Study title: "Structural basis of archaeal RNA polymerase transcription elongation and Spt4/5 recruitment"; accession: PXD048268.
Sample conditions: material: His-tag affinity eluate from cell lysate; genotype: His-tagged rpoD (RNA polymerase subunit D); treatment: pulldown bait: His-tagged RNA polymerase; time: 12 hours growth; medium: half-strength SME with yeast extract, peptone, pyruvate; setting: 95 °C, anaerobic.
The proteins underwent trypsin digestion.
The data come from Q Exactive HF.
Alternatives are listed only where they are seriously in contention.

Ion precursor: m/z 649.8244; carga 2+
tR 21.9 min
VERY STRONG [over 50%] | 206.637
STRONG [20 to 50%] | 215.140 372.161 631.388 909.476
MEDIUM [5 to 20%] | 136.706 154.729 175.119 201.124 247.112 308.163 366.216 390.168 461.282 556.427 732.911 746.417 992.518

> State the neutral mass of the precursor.
Evaluating 2 × (m/z − 1.00728) gives 1297.634 Da.

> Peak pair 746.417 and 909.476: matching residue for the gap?
The interval measures 163.059 and matches tyrosine (Y), residue mass 163.063.

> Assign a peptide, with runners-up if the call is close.
EIM(+15.99)YDGITGKR
Estimated probability: 0.99

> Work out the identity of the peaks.
- y1, 175.119
- y4, 461.282
- y6, 631.388
- y7, 746.417
- y8, 909.476
- b3, 390.168
- y9-CH4SO, 992.518
- b3-H2O, 372.161
- a2, 215.140

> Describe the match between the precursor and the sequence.
The theoretical value, m/z 649.8241, yields a relative error of +0.5 ppm.

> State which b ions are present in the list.
b3.